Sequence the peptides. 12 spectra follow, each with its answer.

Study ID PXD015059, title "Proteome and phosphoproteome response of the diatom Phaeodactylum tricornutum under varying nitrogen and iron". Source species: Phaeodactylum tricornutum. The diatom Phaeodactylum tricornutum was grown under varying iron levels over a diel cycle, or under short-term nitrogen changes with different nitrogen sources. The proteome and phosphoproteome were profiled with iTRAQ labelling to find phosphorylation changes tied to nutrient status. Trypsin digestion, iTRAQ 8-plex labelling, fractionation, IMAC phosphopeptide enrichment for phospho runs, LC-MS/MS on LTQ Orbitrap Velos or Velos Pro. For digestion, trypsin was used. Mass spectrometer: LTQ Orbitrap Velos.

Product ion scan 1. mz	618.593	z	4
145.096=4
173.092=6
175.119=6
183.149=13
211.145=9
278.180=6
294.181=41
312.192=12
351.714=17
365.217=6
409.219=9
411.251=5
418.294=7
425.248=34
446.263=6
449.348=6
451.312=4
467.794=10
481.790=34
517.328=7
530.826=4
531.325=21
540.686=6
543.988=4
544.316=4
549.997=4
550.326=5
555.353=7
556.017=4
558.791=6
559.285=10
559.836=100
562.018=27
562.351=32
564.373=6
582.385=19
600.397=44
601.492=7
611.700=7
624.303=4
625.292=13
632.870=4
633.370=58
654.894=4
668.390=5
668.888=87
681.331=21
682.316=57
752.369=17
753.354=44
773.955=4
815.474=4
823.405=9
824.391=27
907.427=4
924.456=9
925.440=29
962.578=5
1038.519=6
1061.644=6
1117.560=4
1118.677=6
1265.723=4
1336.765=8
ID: (+304.21)-LHFFLVGFAPLTAAGSQ(+0.98)SFR
ID confidence: probable
Runners-up: none found
Modified residues: an iTRAQ 8-plex tag on the N-terminus and deamidation on Q17 | Calculated monoisotopic mass: 2470.3316 Da | Neutral mass: 2470.343 Da | Stretches of unproven order: S16-Q17, S18-F19
Ions assigned: 175.119 = y1, 409.219 = y3, 625.292 = y5, 682.316 = y6, 753.354 = y7, 824.391 = y8, 925.440 = y9, 1038.519 = y10, 418.294 = b1, 555.353 = b2, 278.180 = b2^2+, 351.714 = b3^2+, 425.248 = b4^2+, 962.578 = b5, 481.790 = b5^2+, 1061.644 = b6, 531.325 = b6^2+, 1118.677 = b7, 559.836 = b7^2+, 1265.723 = b8, 633.370 = b8^2+, 1336.765 = b9, 668.888 = b9^2+, 773.955 = b11^2+, 907.427 = y9-H2O, 1117.560 = y11-H2O, 559.285 = y11-H2O^2+, 815.474 = b12-H2O^2+, 145.096 = TA-CO internal, 173.092 = TA internal, 183.149 = PL-CO internal, 211.145 = PL internal, 294.181 = PLT-H2O internal, 312.192 = PLT internal

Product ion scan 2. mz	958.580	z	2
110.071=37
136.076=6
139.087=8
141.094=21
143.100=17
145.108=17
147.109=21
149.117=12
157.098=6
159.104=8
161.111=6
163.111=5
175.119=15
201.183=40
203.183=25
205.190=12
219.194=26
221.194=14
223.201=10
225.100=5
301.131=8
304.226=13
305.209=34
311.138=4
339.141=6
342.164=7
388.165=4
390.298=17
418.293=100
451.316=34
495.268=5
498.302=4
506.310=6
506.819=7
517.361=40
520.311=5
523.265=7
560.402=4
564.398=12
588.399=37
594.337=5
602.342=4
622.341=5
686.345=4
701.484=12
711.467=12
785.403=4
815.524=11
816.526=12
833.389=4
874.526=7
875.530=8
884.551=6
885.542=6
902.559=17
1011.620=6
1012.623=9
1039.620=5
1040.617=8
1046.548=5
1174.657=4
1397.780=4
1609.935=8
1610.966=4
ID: (+304.21)-IVALNSHYFLK(+304.21) as its M+3 isotope
ID confidence: confident
Runners-up: none found
Modified residues: an iTRAQ 8-plex tag on the N-terminus and an iTRAQ 8-plex tag on K11 | Calculated monoisotopic mass: 1912.1396 Da | Protein: rRNA 2'-O-methyltransferase fibrillarin (PHATRDRAFT_48920, B7G8V5) | Neutral mass: 1915.145 Da (M+3 peak) | Stretches of unproven order: none
Ions assigned: 451.316 = y1, 564.398 = y2, 711.467 = y3, 874.526 = y4, 418.293 = b1, 517.361 = b2, 588.399 = b3, 701.484 = b4, 815.524 = b5, 902.559 = b6, 1039.620 = b7, 520.311 = b7^2+, 884.551 = b6-H2O, 885.542 = b6-NH3, 390.298 = a1, 560.402 = a3, 1011.620 = a7, 311.138 = YF internal, 339.141 = NSH internal, 110.071 = imm. H, 136.076 = imm. Y, 305.209 = whole tag, 816.526 = b5 iso1, 875.530 = y4 iso1, 1012.623 = a7 iso1, 1040.617 = b7 iso1

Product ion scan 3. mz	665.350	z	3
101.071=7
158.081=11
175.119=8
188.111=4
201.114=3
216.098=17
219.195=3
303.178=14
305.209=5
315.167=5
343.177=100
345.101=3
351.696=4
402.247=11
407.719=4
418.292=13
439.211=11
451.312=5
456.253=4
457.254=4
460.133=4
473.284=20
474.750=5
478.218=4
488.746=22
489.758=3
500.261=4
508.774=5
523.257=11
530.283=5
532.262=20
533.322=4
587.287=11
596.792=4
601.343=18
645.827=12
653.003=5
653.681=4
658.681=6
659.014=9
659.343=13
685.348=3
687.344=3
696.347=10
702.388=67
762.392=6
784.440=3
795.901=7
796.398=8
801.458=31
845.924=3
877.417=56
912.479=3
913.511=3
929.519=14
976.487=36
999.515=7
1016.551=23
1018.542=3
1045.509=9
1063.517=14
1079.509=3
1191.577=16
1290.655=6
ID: (+304.21)-IDGGDDVSQVTQAVQR as its M+2 isotope
ID confidence: confident
Runners-up: none found
Modified residues: an iTRAQ 8-plex tag on the N-terminus | Calculated monoisotopic mass: 1991.0227 Da | Protein: Thioredoxin domain-containing protein (PTTT1_LOCUS9128, A0A8J9S1N0) | Neutral mass: 1993.028 Da (M+2 peak) | Stretches of unproven order: G3-D5
Ions assigned: 175.119 = y1, 303.178 = y2, 402.247 = y3, 473.284 = y4, 601.343 = y5, 702.388 = y6, 351.696 = y6^2+, 801.458 = y7, 929.519 = y8, 1016.551 = y9, 508.774 = y9^2+, 418.292 = b1, 533.322 = b2, 762.392 = b5, 877.417 = b6, 976.487 = b7, 1063.517 = b8, 1191.577 = b9, 1290.655 = b10, 456.253 = y4-NH3, 784.440 = y7-NH3, 912.479 = y8-NH3, 999.515 = y9-NH3, 500.261 = y9-NH3^2+, 1045.509 = b8-H2O, 658.681 = precursor-H2O^3+, 659.014 = precursor-NH3^3+, 216.098 = SQ internal, 315.167 = VSQ internal, 345.101 = DGGD internal, 101.071 = imm. Q, 659.343 = precursor-NH3^3+ iso1

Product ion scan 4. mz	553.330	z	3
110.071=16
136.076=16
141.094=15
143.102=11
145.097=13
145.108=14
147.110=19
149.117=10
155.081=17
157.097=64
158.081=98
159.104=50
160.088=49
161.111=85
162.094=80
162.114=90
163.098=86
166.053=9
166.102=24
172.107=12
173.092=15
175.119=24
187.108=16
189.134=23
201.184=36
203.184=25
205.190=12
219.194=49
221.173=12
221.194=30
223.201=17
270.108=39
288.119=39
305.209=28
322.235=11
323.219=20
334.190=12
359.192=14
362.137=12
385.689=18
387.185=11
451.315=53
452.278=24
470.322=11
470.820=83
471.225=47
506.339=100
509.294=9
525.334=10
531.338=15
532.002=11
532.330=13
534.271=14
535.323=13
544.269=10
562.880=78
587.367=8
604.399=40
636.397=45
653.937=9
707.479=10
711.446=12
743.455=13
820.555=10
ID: ATDVM(+15.99)LAGK(+304.21)K(+304.21)
ID confidence: confident
Runners-up: none found
Modified residues: oxidation on M5, an iTRAQ 8-plex tag on K9 and an iTRAQ 8-plex tag on K10 | Calculated monoisotopic mass: 1656.9694 Da | Protein: Adenosylhomocysteinase (PHATRDRAFT_18319, B7FT14) | Neutral mass: 1656.968 Da | Stretches of unproven order: A1-T2, G8-K9
Ions assigned: 451.315 = y1, 470.820 = y3^2+, 506.339 = y4^2+, 562.880 = y5^2+, 636.397 = y6^2+, 173.092 = b2, 288.119 = b3, 387.185 = b4, 604.399 = y6-CH4SO^2+, 155.081 = b2-H2O, 270.108 = b3-H2O, 145.097 = a2, 359.192 = a4, 362.137 = DVM(+15.99) internal, 305.209 = whole tag

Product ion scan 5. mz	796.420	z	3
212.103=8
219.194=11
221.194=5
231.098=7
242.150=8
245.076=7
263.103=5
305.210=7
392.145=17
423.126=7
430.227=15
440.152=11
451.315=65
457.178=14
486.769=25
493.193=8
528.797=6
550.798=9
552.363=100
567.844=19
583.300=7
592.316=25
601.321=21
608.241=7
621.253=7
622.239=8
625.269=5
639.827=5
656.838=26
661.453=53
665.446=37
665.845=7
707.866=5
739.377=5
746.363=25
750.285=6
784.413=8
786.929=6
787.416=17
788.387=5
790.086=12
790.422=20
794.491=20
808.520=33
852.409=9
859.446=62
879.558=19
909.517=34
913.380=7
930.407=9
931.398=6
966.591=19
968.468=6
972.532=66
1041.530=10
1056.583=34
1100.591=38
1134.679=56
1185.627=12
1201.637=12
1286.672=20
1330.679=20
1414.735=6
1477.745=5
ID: (+304.21)-DYYLIQTEFDELTK(+304.21) as its M+1 isotope
ID confidence: confident
Runners-up: none found
Modified residues: an iTRAQ 8-plex tag on the N-terminus and an iTRAQ 8-plex tag on K14 | Calculated monoisotopic mass: 2385.2565 Da | Protein: Eukaryotic translation initiation factor 3 subunit C N-terminal domain-containing protein (PTTT1_LOCUS42128, A0A8J9X8D6) | Neutral mass: 2386.238 Da (M+1 peak) | Stretches of unproven order: D1-Y2
Ions assigned: 451.315 = y1, 552.363 = y2, 665.446 = y3, 794.491 = y4, 909.517 = y5, 1056.583 = y6, 528.797 = y6^2+, 1185.627 = y7, 1286.672 = y8, 1414.735 = y9, 707.866 = y9^2+, 583.300 = b2, 746.363 = b3, 859.446 = b4, 972.532 = b5, 1100.591 = b6, 1201.637 = b7, 1330.679 = b8, 1477.745 = b9, 790.086 = precursor-H2O^3+, 790.422 = precursor-NH3^3+, 231.098 = TE internal, 242.150 = IQ internal, 245.076 = DE internal, 263.103 = FD internal, 392.145 = EFD internal, 493.193 = TEFD internal, 305.210 = whole tag

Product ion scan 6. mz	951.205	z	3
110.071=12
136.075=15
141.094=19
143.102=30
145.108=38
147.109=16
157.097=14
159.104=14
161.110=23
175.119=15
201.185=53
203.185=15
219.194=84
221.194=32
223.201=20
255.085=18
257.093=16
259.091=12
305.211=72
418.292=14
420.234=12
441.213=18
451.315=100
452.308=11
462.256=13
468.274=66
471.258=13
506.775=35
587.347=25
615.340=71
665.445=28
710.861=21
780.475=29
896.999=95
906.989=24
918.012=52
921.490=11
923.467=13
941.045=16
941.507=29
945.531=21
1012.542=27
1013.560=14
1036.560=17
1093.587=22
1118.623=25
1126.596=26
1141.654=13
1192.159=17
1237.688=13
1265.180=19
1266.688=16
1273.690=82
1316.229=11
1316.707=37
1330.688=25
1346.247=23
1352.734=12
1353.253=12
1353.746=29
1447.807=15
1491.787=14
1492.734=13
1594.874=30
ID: (+304.21)-YFPTQAFNFAFK(+304.21)DTIK(+304.21) as its M+1 isotope
ID confidence: confident
Runners-up: none found
Modified residues: an iTRAQ 8-plex tag on the N-terminus, an iTRAQ 8-plex tag on K12 and an iTRAQ 8-plex tag on K16 | Calculated monoisotopic mass: 2849.5884 Da | Protein: ADP/ATP translocase (PTTT1_LOCUS19544, A0A8J9X2W8) | Neutral mass: 2850.593 Da (M+1 peak) | Stretches of unproven order: P3-Q5, F7-K12, T14-I15
Ions assigned: 451.315 = y1, 665.445 = y3, 780.475 = y4, 1118.623 = y14^2+, 1192.159 = y15^2+, 468.274 = b1, 615.340 = b2, 941.507 = b5, 1012.542 = b6, 1093.587 = b13^2+, 587.347 = a2, 136.075 = imm. Y, 305.211 = whole tag

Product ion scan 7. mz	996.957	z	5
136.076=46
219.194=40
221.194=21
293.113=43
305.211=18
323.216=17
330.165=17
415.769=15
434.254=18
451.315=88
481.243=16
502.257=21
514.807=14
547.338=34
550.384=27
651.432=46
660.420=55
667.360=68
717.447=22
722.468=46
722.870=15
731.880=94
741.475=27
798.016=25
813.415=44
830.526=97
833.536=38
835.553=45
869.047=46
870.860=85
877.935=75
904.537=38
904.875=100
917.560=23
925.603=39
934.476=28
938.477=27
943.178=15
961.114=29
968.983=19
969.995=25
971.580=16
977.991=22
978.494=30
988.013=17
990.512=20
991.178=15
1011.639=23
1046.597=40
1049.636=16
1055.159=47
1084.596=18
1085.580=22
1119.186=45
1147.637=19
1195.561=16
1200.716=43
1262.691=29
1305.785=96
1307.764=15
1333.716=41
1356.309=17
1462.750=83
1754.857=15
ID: (+304.21)-EILGLSETDAEYEISLEATPLYQSTALAALK(+304.21)DVLATVK(+304.21) as its M+2 isotope
ID confidence: confident
Runners-up: none found
Modified residues: an iTRAQ 8-plex tag on the N-terminus, an iTRAQ 8-plex tag on K31 and an iTRAQ 8-plex tag on K38 | Calculated monoisotopic mass: 4977.7458 Da | Protein: Translocator of the inner chloroplast envelope membrane 110k (Tic110, B7GEF3) | Neutral mass: 4979.749 Da (M+2 peak) | Stretches of unproven order: D9-A10, Y12-E13, I14-A18, P20-L21, D32-V33
Ions assigned: 451.315 = y1, 550.384 = y2, 651.432 = y3, 722.468 = y4, 835.553 = y5, 1049.636 = y7, 741.475 = y8^2+, 798.016 = y9^2+, 833.536 = y10^2+, 869.047 = y11^2+, 925.603 = y12^2+, 961.114 = y13^2+, 1011.639 = y14^2+, 1055.159 = y15^2+, 1119.186 = y16^2+, 1200.716 = y17^2+, 1305.785 = y19^2+, 870.860 = y19^3+, 1356.309 = y20^2+, 904.537 = y20^3+, 434.254 = b1, 547.338 = b2, 660.420 = b3, 717.447 = b4, 830.526 = b5, 917.560 = b6, 1046.597 = b7, 1147.637 = b8, 1333.716 = b10, 1462.750 = b11, 1754.857 = b13, 293.113 = EY internal, 330.165 = LSE internal, 136.076 = imm. Y, 305.211 = whole tag, 904.875 = y20^3+ iso1

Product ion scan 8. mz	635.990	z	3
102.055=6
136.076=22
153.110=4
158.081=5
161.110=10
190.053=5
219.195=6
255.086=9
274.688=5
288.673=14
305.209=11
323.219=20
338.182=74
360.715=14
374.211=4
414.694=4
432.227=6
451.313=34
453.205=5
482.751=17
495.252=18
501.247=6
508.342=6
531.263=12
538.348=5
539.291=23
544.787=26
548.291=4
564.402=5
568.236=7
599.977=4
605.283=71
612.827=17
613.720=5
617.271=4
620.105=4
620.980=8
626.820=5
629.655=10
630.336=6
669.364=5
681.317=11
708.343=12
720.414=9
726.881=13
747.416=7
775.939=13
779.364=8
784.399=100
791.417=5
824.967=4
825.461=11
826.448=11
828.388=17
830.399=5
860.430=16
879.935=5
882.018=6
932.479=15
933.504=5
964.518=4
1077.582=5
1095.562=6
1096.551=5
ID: (+304.21)-RDTGETIFIDDYR as its M+1 isotope
ID confidence: confident
Runners-up: none found
Modified residues: an iTRAQ 8-plex tag on the N-terminus | Calculated monoisotopic mass: 1903.9583 Da | Protein: dolichyl-diphosphooligosaccharide--protein glycotransferase (PHATRDRAFT_55197, B7GE38) | Neutral mass: 1904.948 Da (M+1 peak) | Stretches of unproven order: R1-D2, T3-E5, Y12-R13
Ions assigned: 338.182 = y2, 453.205 = y3, 568.236 = y4, 681.317 = y5, 828.388 = y6, 414.694 = y6^2+, 288.673 = b2^2+, 432.227 = b5^2+, 964.518 = b6, 482.751 = b6^2+, 1077.582 = b7, 539.291 = b7^2+, 612.827 = b8^2+, 669.364 = b9^2+, 726.881 = b10^2+, 784.399 = b11^2+, 629.655 = precursor-H2O^3+, 102.055 = imm. E, 136.076 = imm. Y, 305.209 = whole tag

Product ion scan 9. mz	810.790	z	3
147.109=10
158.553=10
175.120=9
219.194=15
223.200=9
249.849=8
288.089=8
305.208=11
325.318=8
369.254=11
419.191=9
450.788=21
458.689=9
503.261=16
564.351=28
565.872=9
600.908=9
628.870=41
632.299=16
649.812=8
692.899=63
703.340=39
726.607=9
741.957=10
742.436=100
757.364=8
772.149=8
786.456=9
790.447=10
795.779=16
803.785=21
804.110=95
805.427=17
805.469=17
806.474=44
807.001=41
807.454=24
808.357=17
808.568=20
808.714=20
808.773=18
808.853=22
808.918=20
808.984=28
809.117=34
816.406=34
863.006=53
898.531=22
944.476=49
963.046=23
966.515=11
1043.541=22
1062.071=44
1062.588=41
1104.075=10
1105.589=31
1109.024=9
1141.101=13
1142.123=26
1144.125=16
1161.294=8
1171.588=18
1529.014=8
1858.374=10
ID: (+304.21)-K(+304.21)YNLEQVQLAEAQER as its M+3 isotope
ID confidence: confident
Runners-up: none found
Modified residues: an iTRAQ 8-plex tag on the N-terminus and an iTRAQ 8-plex tag on K1 | Calculated monoisotopic mass: 2426.3379 Da | Protein: Uncharacterized protein (PTTT1_LOCUS11819, A0A8J9S1M2) | Neutral mass: 2429.348 Da (M+3 peak) | Stretches of unproven order: N3-L4, A12-Q13
Ions assigned: 175.120 = y1, 503.261 = y4, 632.299 = y5, 703.340 = y6, 816.406 = y7, 944.476 = y8, 1043.541 = y9, 1171.588 = y10, 369.254 = b1^2+, 450.788 = b2^2+, 564.351 = b4^2+, 628.870 = b5^2+, 692.899 = b6^2+, 742.436 = b7^2+, 806.474 = b8^2+, 863.006 = b9^2+, 898.531 = b10^2+, 963.046 = b11^2+, 1062.588 = b13^2+, 803.785 = precursor-H2O^3+, 804.110 = precursor-NH3^3+, 305.208 = whole tag

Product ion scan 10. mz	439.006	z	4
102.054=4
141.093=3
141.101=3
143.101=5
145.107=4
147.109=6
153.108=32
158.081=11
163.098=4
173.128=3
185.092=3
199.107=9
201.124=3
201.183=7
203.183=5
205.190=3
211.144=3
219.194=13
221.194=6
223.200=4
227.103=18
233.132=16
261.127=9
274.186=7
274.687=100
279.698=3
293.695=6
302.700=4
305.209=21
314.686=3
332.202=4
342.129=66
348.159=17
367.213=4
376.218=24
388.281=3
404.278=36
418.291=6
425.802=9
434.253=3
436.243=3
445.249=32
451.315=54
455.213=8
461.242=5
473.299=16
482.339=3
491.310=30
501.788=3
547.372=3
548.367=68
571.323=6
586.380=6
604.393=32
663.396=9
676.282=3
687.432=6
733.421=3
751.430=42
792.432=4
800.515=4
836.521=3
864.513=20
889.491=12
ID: (+304.21)-VSIM(+15.99)LPQ(+0.98)DPK(+304.21)
ID confidence: confident
Runners-up: none found
Modified residues: an iTRAQ 8-plex tag on the N-terminus, oxidation on M4, deamidation on Q7 and an iTRAQ 8-plex tag on K10 | Calculated monoisotopic mass: 1751.9953 Da | Protein: 40S ribosomal protein S3 (PTTT1_LOCUS48899, A0A8J9X6S6) | Neutral mass: 1751.995 Da | Stretches of unproven order: none
Ions assigned: 451.315 = y1, 548.367 = y2, 274.687 = y2^2+, 663.396 = y3, 332.202 = y3^2+, 792.432 = y4, 889.491 = y5, 445.249 = y5^2+, 501.788 = y6^2+, 404.278 = b1, 491.310 = b2, 604.393 = b3, 751.430 = b4, 864.513 = b5, 436.243 = y5-H2O^2+, 473.299 = b2-H2O, 586.380 = b3-H2O, 687.432 = b4-CH4SO, 733.421 = b4-H2O, 800.515 = b5-CH4SO, 836.521 = a5, 173.128 = SI-CO internal, 199.107 = PQ(+0.98)-CO internal, 201.124 = SI internal, 211.144 = LP internal, 227.103 = PQ(+0.98) internal, 233.132 = IM(+15.99)-CO internal, 261.127 = IM(+15.99) internal, 342.129 = PQ(+0.98)D internal, 348.159 = SIM(+15.99) internal, 455.213 = LPQ(+0.98)D internal, 461.242 = SIM(+15.99)L internal, 305.209 = whole tag

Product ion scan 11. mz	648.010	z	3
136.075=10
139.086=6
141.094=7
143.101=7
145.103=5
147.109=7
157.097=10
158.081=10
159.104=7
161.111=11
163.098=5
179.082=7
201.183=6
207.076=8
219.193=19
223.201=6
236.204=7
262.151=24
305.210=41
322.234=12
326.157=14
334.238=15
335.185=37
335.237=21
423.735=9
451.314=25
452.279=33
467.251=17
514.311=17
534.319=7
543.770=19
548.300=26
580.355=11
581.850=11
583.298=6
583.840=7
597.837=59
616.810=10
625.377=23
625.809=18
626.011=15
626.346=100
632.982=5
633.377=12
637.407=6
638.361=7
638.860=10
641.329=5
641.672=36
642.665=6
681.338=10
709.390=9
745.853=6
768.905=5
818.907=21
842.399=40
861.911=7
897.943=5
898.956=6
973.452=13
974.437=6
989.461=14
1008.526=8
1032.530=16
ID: (+304.21)-TNLLM(+15.99)DSHEEK(+304.21) as its M+1 isotope
ID confidence: confident
Runners-up: none found
Modified residues: an iTRAQ 8-plex tag on the N-terminus, oxidation on M5 and an iTRAQ 8-plex tag on K11 | Calculated monoisotopic mass: 1940.0135 Da | Protein: Coatomer subunit delta (PTTT1_LOCUS35330, A0A8J9X741) | Neutral mass: 1941.008 Da (M+1 peak) | Stretches of unproven order: T1-L3, L4-D6
Ions assigned: 451.314 = y1, 580.355 = y2, 709.390 = y3, 423.735 = y4^2+, 467.251 = y5^2+, 633.377 = b3, 1008.526 = b6, 616.810 = b8^2+, 681.338 = b9^2+, 745.853 = b10^2+, 641.672 = precursor-H2O^3+, 305.210 = whole tag

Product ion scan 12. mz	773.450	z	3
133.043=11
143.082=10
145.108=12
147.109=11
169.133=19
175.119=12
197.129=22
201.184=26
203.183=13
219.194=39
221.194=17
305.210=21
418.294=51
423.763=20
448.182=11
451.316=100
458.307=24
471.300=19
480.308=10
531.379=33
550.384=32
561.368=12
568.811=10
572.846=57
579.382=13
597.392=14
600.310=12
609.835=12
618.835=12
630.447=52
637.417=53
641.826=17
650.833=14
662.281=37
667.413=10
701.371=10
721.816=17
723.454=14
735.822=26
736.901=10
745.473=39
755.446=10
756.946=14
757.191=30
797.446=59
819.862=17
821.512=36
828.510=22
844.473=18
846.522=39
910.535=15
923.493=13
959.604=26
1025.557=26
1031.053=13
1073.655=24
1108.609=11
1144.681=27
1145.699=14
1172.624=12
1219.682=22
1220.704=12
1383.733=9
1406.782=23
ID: (+304.21)-ILVDTLNAFDLC(+57.02)SVK(+304.21) as its M+2 isotope
ID confidence: confident
Runners-up: none found
Modified residues: an iTRAQ 8-plex tag on the N-terminus, carbamidomethylation on C12 and an iTRAQ 8-plex tag on K15 | Calculated monoisotopic mass: 2315.3020 Da | Protein: Biotin carboxylase (ACC2, B7GEB5) | Neutral mass: 2317.328 Da (M+2 peak) | Stretches of unproven order: none
Ions assigned: 451.316 = y1, 550.384 = y2, 637.417 = y3, 797.446 = y4, 910.535 = y5, 1025.557 = y6, 1172.624 = y7, 418.294 = b1, 531.379 = b2, 630.447 = b3, 745.473 = b4, 846.522 = b5, 959.604 = b6, 1073.655 = b7, 1144.681 = b8, 1406.782 = b10, 828.510 = b5-H2O, 448.182 = NAFD internal, 133.043 = imm. C(cam), 305.210 = whole tag